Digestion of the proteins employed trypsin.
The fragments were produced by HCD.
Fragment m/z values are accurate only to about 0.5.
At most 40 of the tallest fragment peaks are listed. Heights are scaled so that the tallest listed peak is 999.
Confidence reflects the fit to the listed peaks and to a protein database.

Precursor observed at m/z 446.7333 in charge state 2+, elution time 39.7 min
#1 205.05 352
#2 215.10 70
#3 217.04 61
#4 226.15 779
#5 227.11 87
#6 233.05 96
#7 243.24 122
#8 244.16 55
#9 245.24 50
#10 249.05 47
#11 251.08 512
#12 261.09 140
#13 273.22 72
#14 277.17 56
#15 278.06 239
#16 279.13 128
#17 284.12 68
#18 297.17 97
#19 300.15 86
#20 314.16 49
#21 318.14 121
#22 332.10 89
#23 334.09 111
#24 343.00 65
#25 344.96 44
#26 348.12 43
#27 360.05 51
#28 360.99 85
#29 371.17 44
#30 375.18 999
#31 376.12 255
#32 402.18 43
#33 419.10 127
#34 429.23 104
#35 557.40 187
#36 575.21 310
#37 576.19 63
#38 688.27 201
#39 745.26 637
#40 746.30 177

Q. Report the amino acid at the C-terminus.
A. M, that is, methionine.

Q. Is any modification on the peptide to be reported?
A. Negative.

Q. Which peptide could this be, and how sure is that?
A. FGLEAPKM
Reliability: 0.99
Alternatives: none

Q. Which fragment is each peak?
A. b(2) at 205.05 | y(2)-NH3 at 261.09 | y(2) at 278.06 | b(3)-H2O at 300.15 | b(3) at 318.14 | y(3) at 375.18 | y(3) M+1 at 376.12 | b(4)-H2O or y(4)-NH3 at 429.23 | y(5) at 575.21 | y(5) M+1 at 576.19 | y(6) at 688.27 | y(7) at 745.26 | y(7) M+1 at 746.30

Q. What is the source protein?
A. Uncharacterized protein YrdA (yrdA, O07079), residues 160 to 167.

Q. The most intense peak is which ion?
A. The m/z 375.18 peak is y(3), meaning the last 3 residues (PKM), charge 1+.

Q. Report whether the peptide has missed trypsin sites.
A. 1, namely after K7.

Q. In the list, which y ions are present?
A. y2, y3, y5, y6 and y7.